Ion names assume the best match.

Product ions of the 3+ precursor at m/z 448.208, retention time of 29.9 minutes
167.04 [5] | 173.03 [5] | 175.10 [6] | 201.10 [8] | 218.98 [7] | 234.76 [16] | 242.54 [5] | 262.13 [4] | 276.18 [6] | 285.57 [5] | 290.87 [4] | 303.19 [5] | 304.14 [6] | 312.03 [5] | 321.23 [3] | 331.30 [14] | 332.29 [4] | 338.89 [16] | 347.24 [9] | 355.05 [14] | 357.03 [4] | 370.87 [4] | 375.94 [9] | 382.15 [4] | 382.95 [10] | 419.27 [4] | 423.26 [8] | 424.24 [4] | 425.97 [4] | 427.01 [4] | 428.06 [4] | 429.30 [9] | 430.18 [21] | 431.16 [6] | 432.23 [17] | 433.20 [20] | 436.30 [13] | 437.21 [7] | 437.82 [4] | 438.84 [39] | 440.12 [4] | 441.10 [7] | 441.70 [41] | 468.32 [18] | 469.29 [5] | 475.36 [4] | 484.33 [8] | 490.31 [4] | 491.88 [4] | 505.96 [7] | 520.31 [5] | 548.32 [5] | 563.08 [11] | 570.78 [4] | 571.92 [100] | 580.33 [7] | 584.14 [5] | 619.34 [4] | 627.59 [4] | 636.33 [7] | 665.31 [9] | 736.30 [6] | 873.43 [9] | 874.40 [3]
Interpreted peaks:
175.10 y1 +R
304.14 y2 +E
433.20 y3 +E
580.33 y4 +F
490.31 y7^2 +RQD
571.92 y8^2 +Y
636.33 y9^2 +E
201.10 b2 +AE
Peptide candidates:
* AEYRQDFEER (0.99)
Modified residues: none
Molecular formula: C57H83N17O21
Matched intensity: 25%
Bond coverage: 7 of 9
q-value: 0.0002
From protein: Antibiotic biosynthesis monooxygenase (BAE27_05600, A0A1E7YNW5)
Protein's organism: Acidithiobacillus caldus

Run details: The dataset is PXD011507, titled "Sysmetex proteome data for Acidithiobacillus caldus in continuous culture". Derived from Acidithiobacillus caldus. Conditions of this sample: strain: DSM 8584; genome: GCF_000175575.2; setting: axenic continuous culture, 38 °C; medium: Mackintosh basal salt medium with 5 mM potassium tetrathionate, pH 2.0. Digestion of the proteins employed trypsin. Measured on LTQ Orbitrap Elite (CID). MS2 resolution: low (0.5 m/z tolerance).